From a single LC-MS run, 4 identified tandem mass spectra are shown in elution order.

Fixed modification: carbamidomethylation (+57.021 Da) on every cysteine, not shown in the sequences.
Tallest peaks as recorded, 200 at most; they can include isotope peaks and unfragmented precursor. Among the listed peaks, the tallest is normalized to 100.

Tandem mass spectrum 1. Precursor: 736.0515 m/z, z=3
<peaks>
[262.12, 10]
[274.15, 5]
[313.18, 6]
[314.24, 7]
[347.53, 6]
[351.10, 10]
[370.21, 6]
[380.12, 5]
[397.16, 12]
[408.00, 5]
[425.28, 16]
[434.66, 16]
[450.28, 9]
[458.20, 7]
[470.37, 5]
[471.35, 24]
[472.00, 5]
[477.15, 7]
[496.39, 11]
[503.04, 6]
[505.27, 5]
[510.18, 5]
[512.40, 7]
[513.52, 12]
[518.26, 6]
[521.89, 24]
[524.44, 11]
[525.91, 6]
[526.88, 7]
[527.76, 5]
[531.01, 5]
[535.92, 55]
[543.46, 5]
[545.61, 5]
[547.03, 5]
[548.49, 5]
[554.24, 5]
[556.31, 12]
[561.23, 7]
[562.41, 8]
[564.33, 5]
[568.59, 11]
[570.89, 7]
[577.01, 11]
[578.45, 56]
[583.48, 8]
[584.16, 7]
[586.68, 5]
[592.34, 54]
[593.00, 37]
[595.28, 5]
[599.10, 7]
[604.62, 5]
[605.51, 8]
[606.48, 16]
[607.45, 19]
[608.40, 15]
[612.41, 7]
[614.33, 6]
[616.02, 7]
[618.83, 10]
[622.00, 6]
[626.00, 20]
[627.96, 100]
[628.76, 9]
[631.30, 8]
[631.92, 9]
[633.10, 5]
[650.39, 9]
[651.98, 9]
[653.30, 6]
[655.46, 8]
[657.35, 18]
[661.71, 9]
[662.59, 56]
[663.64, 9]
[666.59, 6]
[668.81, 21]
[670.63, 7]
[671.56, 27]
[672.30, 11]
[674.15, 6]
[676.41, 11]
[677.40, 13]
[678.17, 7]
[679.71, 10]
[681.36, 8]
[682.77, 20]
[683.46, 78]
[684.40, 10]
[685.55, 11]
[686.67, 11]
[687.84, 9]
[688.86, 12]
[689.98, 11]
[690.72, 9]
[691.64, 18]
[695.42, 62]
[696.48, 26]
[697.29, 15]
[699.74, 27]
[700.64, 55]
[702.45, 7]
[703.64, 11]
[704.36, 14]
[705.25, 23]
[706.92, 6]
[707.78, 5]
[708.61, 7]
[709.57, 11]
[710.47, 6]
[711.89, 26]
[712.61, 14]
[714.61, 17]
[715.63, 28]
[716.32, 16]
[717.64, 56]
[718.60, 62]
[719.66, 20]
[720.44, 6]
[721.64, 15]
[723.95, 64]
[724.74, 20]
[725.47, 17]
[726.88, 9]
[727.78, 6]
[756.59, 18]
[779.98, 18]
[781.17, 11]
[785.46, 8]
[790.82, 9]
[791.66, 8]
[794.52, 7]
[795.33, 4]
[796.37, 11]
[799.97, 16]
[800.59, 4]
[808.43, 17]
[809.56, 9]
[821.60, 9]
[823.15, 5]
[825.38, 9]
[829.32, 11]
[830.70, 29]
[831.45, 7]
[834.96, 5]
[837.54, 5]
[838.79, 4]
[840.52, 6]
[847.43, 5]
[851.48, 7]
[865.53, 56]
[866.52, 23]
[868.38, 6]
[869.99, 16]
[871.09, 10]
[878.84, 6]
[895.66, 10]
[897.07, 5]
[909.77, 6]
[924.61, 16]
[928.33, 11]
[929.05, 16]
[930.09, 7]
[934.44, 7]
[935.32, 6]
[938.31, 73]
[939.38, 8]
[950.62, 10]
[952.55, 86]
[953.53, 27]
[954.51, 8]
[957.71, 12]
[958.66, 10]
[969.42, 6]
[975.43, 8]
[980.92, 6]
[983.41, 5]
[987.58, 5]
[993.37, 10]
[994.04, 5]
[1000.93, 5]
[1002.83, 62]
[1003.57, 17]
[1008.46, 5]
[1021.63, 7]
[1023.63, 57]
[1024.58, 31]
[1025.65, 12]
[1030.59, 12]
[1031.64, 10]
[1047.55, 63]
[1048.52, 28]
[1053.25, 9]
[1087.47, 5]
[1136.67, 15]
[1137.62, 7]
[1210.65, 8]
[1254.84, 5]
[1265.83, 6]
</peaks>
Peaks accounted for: y3 at 351.10 | y4 at 450.28 | b9^2 at 535.92 | b10^2 at 592.34 | b11^2 at 627.96 | b12-18^2 at 662.59 | b12^2 at 671.56 | y7 at 695.42 | y7+i at 696.48 | b14^2 at 756.59 | y15^2 at 779.98 | b7 at 785.46 | b15^2 at 799.97 | y8 at 808.43 | y8+i at 809.56 | y16^2 at 830.70 | y9 at 865.53 | y9+i at 866.52 | y18^2 at 938.31 | y10 at 952.55 | y10+i at 953.53 | y19^2 at 1002.83 | y11 at 1023.63 | y11+i at 1024.58 | b20^2 at 1030.59 | y20^2 at 1053.25 | y12 at 1136.67 | y12+i at 1137.62 | y13 at 1265.83
Match: TTESQTHRELASGLSSAVGFK, probability 0.99
Backbone bonds with an ion: 17 of 20
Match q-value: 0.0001
Neutral mass: 2205.133 Da

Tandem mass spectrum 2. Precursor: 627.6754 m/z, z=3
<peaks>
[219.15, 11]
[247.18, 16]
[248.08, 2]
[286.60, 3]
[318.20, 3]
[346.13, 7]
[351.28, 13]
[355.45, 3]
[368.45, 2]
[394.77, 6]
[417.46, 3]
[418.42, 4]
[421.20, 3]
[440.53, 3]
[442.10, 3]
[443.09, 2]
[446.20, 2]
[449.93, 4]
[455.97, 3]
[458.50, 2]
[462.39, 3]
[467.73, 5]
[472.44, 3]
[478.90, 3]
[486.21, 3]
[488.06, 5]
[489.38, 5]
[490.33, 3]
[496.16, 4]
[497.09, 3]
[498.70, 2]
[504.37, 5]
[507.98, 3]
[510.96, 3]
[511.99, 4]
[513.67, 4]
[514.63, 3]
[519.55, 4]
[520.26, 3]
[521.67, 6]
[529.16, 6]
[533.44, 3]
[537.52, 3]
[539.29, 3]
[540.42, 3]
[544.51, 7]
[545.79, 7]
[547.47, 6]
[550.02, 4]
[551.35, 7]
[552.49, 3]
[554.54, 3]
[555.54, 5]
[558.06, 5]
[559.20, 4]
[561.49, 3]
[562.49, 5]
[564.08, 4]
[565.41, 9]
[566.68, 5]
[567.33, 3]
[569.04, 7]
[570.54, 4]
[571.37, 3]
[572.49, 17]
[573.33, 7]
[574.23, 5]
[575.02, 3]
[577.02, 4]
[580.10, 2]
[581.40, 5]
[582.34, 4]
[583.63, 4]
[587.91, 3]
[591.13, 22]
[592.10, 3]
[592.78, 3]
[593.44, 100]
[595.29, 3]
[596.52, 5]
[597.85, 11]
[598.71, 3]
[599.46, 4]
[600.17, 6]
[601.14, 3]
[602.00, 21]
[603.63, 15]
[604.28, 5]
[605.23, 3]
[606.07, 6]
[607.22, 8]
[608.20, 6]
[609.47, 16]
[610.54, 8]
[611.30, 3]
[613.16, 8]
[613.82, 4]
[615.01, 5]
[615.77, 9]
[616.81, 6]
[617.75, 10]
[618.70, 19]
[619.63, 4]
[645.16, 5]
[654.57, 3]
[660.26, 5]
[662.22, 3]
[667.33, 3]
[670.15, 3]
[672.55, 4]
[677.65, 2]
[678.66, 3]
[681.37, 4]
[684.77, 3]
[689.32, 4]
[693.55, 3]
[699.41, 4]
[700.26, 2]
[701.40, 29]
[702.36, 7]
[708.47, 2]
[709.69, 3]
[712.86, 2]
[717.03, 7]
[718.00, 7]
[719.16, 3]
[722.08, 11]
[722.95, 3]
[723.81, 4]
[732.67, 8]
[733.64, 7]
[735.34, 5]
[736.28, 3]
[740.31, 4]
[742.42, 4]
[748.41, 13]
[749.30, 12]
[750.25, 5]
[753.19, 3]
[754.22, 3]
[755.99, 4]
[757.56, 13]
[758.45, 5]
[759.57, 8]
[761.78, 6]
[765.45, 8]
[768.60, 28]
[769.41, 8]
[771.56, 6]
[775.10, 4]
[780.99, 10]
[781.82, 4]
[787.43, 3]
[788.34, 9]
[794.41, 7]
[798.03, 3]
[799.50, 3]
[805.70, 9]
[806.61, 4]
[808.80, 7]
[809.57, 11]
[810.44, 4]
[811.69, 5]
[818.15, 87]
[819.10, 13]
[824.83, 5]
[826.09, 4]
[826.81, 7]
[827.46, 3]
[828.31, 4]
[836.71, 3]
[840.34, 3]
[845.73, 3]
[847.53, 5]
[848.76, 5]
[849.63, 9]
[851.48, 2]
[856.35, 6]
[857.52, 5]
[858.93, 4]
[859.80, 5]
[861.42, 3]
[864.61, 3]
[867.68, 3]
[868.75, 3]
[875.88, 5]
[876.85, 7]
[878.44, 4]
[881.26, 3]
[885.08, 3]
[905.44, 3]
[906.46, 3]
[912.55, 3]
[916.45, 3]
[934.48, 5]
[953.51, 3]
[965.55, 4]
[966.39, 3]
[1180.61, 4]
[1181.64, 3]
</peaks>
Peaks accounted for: a2 at 219.15 | b2 at 247.18 | y7^2 at 351.28 | b5 at 504.37 | b12^2 at 591.13 | y7 at 701.40 | y7+i at 702.36 | y16^2 at 768.60 | y8 at 788.34 | y17^2 at 818.15 | y10 at 916.45 | b9 at 965.55 | b9+i at 966.39
Match: FVVASKYGLGASPDAGVSR, probability 0.99
Backbone bonds with an ion: 6 of 18
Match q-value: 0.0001
Neutral mass: 1880.004 Da

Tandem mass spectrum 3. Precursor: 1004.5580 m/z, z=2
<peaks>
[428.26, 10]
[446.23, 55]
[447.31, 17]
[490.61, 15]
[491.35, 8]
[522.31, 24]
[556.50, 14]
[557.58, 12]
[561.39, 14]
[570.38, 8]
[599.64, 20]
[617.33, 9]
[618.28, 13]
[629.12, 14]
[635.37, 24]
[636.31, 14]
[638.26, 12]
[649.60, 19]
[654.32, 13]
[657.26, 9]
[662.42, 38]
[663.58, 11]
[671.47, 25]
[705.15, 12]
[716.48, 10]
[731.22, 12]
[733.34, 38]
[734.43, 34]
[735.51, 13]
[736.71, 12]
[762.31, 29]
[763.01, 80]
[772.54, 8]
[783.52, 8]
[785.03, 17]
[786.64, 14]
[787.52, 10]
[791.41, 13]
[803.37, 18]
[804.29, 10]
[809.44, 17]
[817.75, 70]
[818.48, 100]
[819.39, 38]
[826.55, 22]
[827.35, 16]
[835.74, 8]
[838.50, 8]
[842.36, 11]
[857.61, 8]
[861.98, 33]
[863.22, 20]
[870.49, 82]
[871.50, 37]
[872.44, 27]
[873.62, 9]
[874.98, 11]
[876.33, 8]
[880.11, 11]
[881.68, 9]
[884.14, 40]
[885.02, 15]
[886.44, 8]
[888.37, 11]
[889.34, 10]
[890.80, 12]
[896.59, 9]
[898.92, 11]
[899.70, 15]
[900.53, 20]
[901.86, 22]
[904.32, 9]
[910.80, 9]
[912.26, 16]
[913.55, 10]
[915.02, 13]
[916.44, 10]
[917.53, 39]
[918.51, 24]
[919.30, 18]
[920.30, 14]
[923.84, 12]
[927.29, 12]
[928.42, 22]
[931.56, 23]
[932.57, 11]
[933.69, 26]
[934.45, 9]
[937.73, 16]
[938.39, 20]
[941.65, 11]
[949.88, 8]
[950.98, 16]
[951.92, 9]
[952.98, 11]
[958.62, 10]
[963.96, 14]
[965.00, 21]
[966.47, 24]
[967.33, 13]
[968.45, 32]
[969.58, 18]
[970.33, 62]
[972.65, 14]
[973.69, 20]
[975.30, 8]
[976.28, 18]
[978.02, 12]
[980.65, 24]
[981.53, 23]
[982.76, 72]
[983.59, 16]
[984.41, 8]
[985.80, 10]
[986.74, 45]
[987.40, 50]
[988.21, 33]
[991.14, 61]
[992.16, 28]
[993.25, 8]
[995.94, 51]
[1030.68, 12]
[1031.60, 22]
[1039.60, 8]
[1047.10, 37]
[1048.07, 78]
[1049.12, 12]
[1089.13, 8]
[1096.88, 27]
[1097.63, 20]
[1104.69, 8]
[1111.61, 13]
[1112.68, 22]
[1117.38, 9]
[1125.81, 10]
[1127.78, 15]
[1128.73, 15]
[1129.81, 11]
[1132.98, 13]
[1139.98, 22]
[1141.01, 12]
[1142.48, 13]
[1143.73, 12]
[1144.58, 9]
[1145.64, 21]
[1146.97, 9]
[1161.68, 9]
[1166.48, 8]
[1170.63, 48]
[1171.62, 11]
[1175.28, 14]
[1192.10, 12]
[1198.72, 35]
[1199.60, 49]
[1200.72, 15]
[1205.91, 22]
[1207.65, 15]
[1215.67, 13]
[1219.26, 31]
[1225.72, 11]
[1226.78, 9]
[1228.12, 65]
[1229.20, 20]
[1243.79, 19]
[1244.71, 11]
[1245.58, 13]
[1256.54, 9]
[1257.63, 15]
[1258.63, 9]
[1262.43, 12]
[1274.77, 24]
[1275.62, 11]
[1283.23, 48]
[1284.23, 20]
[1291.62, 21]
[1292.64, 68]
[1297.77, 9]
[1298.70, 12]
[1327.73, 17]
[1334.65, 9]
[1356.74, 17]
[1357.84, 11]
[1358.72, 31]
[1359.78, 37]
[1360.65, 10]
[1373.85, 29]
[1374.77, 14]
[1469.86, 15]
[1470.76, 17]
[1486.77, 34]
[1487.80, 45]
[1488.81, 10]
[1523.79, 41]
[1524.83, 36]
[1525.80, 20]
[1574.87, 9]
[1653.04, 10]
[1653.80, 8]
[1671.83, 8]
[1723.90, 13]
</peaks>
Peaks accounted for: y5 at 522.31 | b4 at 561.39 | y6 at 635.37 | b6 at 803.37 | b6+i at 804.29 | a7 at 876.33 | b7-18 at 886.44 | parent-18^2 at 995.94 | y10 at 1104.69 | b9 at 1145.64 | b10 at 1274.77 | b10+i at 1275.62 | y12 at 1334.65 | b11-17 at 1356.74 | b11-17+i at 1357.84 | b11 at 1373.85 | b11+i at 1374.77 | b12 at 1486.77 | y15 at 1723.90
Match: QRLYLETLQEVLSNSSK, probability 0.90
Backbone bonds with an ion: 9 of 16
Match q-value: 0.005
Neutral mass: 2007.101 Da

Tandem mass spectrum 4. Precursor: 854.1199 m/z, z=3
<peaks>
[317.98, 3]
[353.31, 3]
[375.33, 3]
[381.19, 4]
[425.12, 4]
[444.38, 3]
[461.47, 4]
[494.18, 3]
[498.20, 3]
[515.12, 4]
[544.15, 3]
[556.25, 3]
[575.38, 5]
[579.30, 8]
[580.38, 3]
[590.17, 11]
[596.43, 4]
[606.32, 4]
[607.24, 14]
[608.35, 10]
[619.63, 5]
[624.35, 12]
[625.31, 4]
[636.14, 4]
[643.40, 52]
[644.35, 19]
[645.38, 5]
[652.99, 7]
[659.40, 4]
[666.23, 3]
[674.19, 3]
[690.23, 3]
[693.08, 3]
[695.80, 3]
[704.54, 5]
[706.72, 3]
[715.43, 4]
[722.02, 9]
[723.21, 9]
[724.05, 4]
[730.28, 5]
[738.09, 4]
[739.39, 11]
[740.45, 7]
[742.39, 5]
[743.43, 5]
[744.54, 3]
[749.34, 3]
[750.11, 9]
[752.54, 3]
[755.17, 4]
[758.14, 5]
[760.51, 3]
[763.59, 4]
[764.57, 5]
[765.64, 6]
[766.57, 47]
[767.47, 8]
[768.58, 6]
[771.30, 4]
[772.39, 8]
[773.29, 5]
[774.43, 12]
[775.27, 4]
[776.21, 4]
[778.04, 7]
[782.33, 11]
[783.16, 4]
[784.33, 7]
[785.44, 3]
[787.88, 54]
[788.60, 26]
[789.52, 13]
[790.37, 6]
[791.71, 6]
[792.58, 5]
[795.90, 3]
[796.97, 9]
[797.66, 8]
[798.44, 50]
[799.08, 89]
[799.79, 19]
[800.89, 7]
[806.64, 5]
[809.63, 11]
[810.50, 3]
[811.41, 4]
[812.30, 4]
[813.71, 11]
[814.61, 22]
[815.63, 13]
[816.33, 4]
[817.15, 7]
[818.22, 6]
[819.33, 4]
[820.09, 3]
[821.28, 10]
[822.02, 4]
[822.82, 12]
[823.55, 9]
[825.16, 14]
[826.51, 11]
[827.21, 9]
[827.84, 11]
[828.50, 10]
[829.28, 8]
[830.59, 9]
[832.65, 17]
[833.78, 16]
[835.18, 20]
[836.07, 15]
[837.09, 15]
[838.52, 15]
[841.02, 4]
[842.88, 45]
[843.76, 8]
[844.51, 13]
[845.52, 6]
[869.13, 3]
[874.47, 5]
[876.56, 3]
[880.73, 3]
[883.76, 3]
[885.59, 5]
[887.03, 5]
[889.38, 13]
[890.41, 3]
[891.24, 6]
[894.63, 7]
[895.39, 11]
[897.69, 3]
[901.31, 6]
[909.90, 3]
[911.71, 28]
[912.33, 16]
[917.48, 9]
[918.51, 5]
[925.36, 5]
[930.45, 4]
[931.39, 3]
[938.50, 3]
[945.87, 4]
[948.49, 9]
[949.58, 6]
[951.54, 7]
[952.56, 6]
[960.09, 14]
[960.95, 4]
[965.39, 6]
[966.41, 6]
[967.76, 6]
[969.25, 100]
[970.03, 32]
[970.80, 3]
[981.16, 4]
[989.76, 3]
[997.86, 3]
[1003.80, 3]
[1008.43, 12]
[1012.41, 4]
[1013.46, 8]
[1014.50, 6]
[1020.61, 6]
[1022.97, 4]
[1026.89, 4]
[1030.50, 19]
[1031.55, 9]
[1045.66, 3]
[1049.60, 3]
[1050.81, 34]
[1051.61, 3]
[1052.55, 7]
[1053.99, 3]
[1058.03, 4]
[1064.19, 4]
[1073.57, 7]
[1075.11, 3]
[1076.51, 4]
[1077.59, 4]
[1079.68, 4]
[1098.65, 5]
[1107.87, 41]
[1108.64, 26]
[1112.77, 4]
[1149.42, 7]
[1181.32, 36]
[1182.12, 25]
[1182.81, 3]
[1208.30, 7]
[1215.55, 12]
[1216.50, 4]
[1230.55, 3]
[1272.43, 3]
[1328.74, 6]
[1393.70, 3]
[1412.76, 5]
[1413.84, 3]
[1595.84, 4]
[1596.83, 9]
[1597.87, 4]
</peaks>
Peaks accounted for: b5-17 at 607.24 | b5 at 624.35 | b5+i at 625.31 | b6 at 739.39 | b6+i at 740.45 | y14^2 at 750.11 | y21^3 at 787.88 | y15^2 at 798.44 | y8 at 814.61 | y8+i at 815.63 | y22^3 at 830.59 | y17^2 at 911.71 | b8-17 at 948.49 | b8-17+i at 949.58 | y9 at 951.54 | b8 at 965.39 | y18^2 at 969.25 | y19^2 at 1050.81 | y10 at 1052.55 | y20^2 at 1107.87 | y21^2 at 1181.32 | y11 at 1215.55 | y11+i at 1216.50 | y15 at 1595.84
Match: AQM[+15.9949]NYDLIPAVIYTHPEIATVGK, probability 0.99
Backbone bonds with an ion: 12 of 22
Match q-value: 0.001
Neutral mass: 2559.338 Da

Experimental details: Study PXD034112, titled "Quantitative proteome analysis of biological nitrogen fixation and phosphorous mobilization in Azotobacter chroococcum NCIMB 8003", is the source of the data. Experimental condition: organism: Azotobacter chroococcum; strain: NCIMB 8003; material: cells. The proteins had been digested by trypsin. Run on Orbitrap Fusion, fragmented with CID. Fragment m/z values are accurate only to about 0.5.